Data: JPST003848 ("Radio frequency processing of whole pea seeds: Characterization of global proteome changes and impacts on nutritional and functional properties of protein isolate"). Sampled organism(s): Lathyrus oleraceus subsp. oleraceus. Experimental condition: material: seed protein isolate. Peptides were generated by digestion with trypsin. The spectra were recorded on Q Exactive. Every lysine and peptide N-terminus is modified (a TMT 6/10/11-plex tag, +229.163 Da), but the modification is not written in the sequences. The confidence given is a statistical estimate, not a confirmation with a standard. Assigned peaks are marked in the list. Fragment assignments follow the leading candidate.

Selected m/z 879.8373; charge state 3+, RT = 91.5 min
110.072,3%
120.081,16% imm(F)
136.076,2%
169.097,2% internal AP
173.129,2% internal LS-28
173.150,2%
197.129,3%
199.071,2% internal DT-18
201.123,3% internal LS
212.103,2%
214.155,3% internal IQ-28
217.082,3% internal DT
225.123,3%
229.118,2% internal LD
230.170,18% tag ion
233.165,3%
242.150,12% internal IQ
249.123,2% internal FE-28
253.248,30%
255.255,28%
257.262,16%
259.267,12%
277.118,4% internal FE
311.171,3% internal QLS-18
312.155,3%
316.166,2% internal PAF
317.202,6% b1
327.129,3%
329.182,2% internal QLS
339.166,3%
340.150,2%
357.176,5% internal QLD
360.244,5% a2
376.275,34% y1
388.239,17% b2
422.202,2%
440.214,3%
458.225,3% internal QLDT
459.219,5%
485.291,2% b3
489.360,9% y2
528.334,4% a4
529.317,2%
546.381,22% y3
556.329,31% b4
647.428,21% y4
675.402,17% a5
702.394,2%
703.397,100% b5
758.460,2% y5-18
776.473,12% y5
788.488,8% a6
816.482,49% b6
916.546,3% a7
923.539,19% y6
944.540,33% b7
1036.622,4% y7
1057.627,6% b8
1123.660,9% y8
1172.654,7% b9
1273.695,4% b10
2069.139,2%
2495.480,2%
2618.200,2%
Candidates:
#1 SAPAFIQLDTQLSIFETGIK - 99%
Formula: C116[13C]8H199N25[15N]2O35; Calculated mass: 2636.4831 Da; Matched intensity: 79%; Cleavages seen: 18 of 19; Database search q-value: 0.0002; Source protein: ATP synthase subunit beta, chloroplastic (atpB, P05037); Location: 135-154; Observed mass: 2636.490 Da; Residues the ladder does not order: Q11-L12